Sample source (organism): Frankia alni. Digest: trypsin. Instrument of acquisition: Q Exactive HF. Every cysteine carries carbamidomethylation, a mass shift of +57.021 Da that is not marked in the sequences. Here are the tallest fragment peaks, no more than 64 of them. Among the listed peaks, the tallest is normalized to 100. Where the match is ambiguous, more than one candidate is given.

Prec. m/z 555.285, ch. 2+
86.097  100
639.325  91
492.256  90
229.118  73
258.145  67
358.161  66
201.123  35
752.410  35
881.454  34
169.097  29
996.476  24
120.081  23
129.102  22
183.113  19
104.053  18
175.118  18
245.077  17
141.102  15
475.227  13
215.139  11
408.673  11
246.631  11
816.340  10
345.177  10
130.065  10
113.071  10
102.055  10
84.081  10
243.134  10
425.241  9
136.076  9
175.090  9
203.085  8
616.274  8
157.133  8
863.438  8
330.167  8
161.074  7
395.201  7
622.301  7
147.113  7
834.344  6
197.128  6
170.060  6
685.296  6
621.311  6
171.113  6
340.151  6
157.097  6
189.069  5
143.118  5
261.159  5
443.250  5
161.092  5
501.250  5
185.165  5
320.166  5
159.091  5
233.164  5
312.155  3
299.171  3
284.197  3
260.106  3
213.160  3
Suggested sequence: LDEIFPGYR
P(correct): 0.99
Modified residues: none | Calculated mass: 1108.5553 Da | Cleavages seen: 7 of 8 | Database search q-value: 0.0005 | From protein: Sugar-phosphate dehydrogenase (FRAAL4438, Q0RHE9) | Location: 315-323 | Organism: Frankia alni | Measured neutral mass: 1108.555 Da | Residues the ladder does not order: G7-Y8
Fragment ions: [(86.097, "immonium L/I"), (639.325, "y5"), (492.256, "y4"), (229.118, "b2"), (358.161, "b3"), (201.123, "a2"), (752.410, "y6"), (881.454, "y7"), (996.476, "y8"), (120.081, "immonium F"), (175.118, "y1"), (245.077, "int. DE"), (475.227, "y4-NH3"), (215.139, "int. EI-CO"), (246.631, "y4^2+"), (102.055, "immonium E"), (243.134, "int. EI"), (136.076, "immonium Y"), (863.438, "y7-H2O"), (330.167, "a3"), (395.201, "y3"), (622.301, "y5-NH3"), (340.151, "b3-H2O"), (261.159, "int. IF"), (320.166, "y5^2+"), (233.164, "int. IF-CO")]